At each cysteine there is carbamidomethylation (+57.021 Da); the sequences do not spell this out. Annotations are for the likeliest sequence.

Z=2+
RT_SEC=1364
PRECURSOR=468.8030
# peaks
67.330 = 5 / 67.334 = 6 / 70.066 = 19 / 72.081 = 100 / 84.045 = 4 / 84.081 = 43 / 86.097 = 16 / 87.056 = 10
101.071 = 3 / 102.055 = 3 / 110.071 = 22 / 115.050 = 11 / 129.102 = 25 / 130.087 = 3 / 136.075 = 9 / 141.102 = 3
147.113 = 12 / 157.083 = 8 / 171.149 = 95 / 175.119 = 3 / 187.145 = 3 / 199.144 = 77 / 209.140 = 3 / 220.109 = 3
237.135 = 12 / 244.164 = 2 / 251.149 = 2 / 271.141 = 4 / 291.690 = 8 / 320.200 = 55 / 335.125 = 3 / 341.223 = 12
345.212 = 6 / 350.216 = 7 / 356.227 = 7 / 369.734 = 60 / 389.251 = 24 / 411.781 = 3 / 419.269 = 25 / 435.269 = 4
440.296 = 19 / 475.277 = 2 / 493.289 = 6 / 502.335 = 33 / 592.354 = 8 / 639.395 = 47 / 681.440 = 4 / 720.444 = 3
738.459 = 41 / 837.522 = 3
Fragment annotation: 147.113 [y1], 389.251 [y2], 502.335 [y3], 639.395 [y4], 320.200 [y4++], 738.459 [y5], 369.734 [y5++], 837.522 [y6], 419.269 [y6++], 199.144 [b2], 435.269 [b4], 129.102 [y1-H2O], 130.087 [y1-NH3], 171.149 [a2], 209.140 [internal VH-CO], 237.135 [internal VH], 251.149 [internal HL], 350.216 [internal VHL], 356.227 [internal LK[GG]], 493.289 [internal HLK[GG]], 592.354 [internal VHLK[GG]], 72.081 [V immonium], 84.081 [K-NH3 immonium], 86.097 [L/I immonium], 110.071 [H immonium]
Ranking:
#1 VVVHLK[GG]K: 0.99
Mods: a diglycine remnant of ubiquitin on K6; Chemical formula: C43H77N13O10; Monoisotopic mass: 935.5916 Da; Share of listed intensity explained: 82%; Cleavages seen: 6 of 6; Protein match: Dipeptidyl peptidase 1 (Ctsc, P97821); Protein positions: 64-70; Species: Mus musculus; Neutral mass: 935.591 Da; Order taken from the database: none

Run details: Species: Mus musculus. Recorded for this sample: material: macrophages; treatment: lipopolysaccharide; extract: K-ε-GG ubiquitin remnant peptide enrichment. The proteins underwent trypsin digestion. Spectra were recorded on Q Exactive using HCD fragmentation.